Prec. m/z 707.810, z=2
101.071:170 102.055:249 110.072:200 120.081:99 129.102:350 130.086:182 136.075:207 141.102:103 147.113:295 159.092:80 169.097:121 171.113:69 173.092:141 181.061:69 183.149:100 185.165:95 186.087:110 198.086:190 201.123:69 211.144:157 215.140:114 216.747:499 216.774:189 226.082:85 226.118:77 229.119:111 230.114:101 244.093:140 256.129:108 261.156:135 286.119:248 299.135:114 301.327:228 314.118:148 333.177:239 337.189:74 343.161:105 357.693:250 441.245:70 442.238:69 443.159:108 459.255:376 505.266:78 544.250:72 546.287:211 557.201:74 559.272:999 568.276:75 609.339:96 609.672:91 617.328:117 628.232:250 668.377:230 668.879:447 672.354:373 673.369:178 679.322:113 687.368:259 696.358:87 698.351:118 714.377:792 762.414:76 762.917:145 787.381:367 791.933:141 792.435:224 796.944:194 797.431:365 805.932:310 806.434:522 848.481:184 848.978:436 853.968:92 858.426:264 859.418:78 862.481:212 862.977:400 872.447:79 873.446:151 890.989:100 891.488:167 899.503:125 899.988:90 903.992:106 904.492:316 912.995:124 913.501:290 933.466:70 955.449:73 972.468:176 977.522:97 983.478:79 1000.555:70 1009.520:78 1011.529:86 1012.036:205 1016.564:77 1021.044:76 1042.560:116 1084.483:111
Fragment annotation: 559.272: y5 | 672.354: y6 | 787.381: y7 | 129.102: y1-18 | 147.113: y1 | 858.426: y8 | 628.232: b6 | 102.055: imm E | 286.119: a3 | 333.177: y3 | 130.086: y1-17 | 972.468: y9 | 101.071: imm Q | 314.118: b3 | 1084.483: y10-17 | 443.159: b4 | 343.161: VEN internal | 557.201: b5 | 955.449: y9-17
Plausible peptides:
  [Gln->pyro-Glu]-QCVENADLPEGEK (confidence 99%)
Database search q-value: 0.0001 | Protein match: 26S proteasome non-ATPase regulatory subunit 1 (Psmd1, Q3TXS7) | Organism: Mus musculus | Neutral mass: 1413.605 Da | Order not fixed by the main ion series: Q1-V3, P9-E10, G11-E12
Likely also present: ATVNARPQRILDTSSLTQSAPASPTNK (4+, m/z 706.88): 173.092: b2 | 261.156: y2 | 459.255: y4 | 546.287: y5 | 617.328: y6 | 714.377: y7 | 872.447: y9

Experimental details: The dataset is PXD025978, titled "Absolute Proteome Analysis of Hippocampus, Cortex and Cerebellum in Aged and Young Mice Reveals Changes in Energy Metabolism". The sample was obtained from Mus musculus. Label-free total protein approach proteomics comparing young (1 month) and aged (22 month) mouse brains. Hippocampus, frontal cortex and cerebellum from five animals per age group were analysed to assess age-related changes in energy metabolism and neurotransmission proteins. Conditions of this sample: strain: C57BL/10J; extract: SDS lysate, MED FASP LysC and trypsin digest. The protein sample was treated with trypsin for digestion. Fragmentation was carried out by HCD, with Q Exactive HF as the instrument.